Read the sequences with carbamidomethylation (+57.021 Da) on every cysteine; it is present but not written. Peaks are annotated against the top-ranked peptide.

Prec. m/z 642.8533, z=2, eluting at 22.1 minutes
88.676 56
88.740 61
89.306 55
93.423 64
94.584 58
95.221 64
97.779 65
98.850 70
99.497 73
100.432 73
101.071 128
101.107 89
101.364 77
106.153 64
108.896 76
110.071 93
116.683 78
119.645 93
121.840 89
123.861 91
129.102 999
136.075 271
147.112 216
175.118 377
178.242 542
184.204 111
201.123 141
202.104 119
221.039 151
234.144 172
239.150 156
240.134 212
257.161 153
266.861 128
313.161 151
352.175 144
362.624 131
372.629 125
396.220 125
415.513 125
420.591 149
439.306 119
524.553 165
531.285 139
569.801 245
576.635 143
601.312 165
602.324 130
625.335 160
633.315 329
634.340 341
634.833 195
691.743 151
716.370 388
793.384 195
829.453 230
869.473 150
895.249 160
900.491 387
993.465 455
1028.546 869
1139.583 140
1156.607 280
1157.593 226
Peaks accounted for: 175.118 = y1 +R; 531.285 = y4 +QID; 602.324 = y5 +A; 716.370 = y6 +N; 829.453 = y7 +I; 900.491 = y8 +A; 1028.546 = y9 +Q; 1156.607 = y10 +Q; 257.161 = b2 +KQ; 1139.583 = y10-NH3; 569.801 = y10-H2O++; 239.150 = b2-H2O; 240.134 = b2-NH3; 101.107 = a1; 634.340 = precursor-NH3++; 101.071 = imm(Q)
Candidate: KQQAINAQIDR 99%
Modifications: none; Molecular formula: C53H93N19O18; Monoisotopic mass: 1283.6946 Da; Precursor error: -2.0 ppm; Intensity explained: 36%; Backbone bonds with an ion: 8 of 10

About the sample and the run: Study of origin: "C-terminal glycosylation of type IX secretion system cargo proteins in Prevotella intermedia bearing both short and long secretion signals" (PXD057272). Sampled organism(s): Prevotella intermedia ATCC 25611 = DSM 20706. The study characterises C-terminal glycosylation and signal cleavage of type IX secretion system cargo proteins in Prevotella intermedia, which carry short or long C-terminal signal domains. Membrane and outer membrane vesicle fractions were partially deglycosylated, separated by SDS-PAGE into gel segments and analysed by LC-MS/MS; culture fluid proteins below 10 kDa were analysed to locate cleavage sites. Anaerobic culture 24 h; membrane, vesicle and culture fluid fractions; partial TFMS deglycosylation; SDS-PAGE into 12 gel segments, in-gel trypsin digestion; nanoLC-MS/MS on Orbitrap Fusion Lumos with FAIMS (-25/-45 V), HCD and targeted CID. Conditions of this sample: strain: ATCC 25611; medium: brain-heart infusion and tryptic soy broth with hemin, vitamin K and cysteine; time: 24 h growth. The proteins underwent trypsin digestion. MS instrument: Orbitrap Fusion Lumos | fragmentation: HCD.